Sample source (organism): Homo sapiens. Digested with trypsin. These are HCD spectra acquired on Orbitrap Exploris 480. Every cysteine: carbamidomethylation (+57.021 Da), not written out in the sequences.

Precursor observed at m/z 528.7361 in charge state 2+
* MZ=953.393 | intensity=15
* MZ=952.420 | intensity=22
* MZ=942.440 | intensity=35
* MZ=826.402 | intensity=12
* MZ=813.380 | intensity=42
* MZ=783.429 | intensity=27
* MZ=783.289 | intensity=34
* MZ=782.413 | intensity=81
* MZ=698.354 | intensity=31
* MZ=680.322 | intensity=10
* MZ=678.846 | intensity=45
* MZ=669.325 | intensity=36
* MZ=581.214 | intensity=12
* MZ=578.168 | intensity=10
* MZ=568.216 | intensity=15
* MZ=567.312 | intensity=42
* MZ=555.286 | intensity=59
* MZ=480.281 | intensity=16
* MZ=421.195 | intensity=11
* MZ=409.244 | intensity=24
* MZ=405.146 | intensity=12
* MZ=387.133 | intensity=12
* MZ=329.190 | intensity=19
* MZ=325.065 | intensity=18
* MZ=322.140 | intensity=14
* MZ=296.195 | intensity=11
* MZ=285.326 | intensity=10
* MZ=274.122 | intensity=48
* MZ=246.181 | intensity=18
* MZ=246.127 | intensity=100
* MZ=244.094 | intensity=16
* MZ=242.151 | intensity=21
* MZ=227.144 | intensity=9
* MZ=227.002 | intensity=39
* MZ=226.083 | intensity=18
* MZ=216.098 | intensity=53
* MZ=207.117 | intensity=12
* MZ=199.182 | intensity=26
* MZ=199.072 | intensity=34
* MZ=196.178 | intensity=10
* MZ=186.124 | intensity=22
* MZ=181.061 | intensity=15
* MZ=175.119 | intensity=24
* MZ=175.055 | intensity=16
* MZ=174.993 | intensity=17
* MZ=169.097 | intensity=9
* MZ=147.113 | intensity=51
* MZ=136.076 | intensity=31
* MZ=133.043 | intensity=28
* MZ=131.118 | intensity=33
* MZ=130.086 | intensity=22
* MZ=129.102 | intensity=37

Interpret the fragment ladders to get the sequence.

The precursor m/z of 528.7361 at charge 2+ translates to a neutral mass of 1055.458 Da.

We read the y series from the C-terminus, starting from water plus a proton (19.018):
y1 147.113: +128.095 = K
y2 246.181: +99.068 = V
y3 409.244: +163.063 = Y
y4 480.281: +71.037 = A
y5 567.312: +87.031 = S
y6 698.354: +131.042 = M
y7 813.380: +115.026 = D
What is left from the last y ion to MH+: 243.08 = a gap that fits D + Q, or E + N, or G + W (order open)

These singly charged ions give only part of the sequence: [243.08 Da]DMSAYVK.

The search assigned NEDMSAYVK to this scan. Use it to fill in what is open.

243.08: NE, 243.086 by calculation
Total: 1055.459 Da calculated, 1055.458 Da from the precursor.

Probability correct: 99%
Assigned peaks: y1 147.113, y2 246.181, y3 409.244, y4 480.281, y5 567.312, y6 698.354, y7 813.380, b2 244.094, y1-H2O 129.102, y1-NH3 130.086, b2-H2O 226.083, a2 216.098, int. SAY 322.140, int. DMSA 405.146, Imm-Y 136.076